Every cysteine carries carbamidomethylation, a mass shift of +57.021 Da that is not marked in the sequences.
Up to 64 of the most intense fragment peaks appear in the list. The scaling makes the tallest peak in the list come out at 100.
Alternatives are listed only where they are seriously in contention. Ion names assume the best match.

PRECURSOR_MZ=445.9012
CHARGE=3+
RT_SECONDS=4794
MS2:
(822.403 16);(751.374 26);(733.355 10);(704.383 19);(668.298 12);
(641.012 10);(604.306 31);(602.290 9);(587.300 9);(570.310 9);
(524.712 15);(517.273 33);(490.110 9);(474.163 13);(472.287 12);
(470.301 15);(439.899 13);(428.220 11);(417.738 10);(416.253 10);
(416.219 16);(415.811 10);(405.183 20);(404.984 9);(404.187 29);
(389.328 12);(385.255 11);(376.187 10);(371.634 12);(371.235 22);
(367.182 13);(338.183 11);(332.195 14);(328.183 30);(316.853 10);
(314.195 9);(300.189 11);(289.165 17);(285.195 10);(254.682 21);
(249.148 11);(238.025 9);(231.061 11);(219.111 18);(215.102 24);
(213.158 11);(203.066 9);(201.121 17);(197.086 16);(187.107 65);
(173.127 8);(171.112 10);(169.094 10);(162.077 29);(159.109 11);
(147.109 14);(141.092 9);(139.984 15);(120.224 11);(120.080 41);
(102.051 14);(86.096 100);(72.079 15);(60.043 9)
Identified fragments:
- y(2)+ +NR, 289.165
- y(3)+ +D, 404.187
- y(4)+ +I, 517.273
- y(5)+ +S, 604.306
- y(6)+ +F, 751.374
- y(6)++, 376.187
- y(7)+ +A, 822.403
- b(2)+ +DV, 215.102
- b(3)+ +L, 328.183
- y(6)-H2O+, 733.355
- y(6)-H2O++, 367.182
- a(2)+, 187.107
- a(3)+, 300.189
- p-H2O+++, 439.899
- internal-VA, 171.112
- internal-LS-CO, 173.127
- internal-LS, 201.121
- internal-VL, 213.158
- internal-AF, 219.111
- immonium S, 60.043
- immonium V, 72.079
- immonium L/I, 86.096
- immonium F, 120.080
Peptide candidates:
1. DVLSVAFSIDNR 99%
Modifications: none | Theoretical neutral mass: 1334.6830 Da | Error: -0.9 ppm | Explained intensity: 52% | Bonds covered: 8 of 11 | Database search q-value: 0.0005 | Order taken from the database: D1-V2, S4-V5, N11-R12

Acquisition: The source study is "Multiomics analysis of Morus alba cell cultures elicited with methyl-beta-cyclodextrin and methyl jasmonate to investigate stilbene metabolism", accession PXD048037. Origin (species): Morus alba. The sample: material: suspension culture cells; extract: total protein, phenol extraction, tryptic digest. Digested with trypsin. Measured on 6550 iFunnel Q-TOF LC/MS (CID).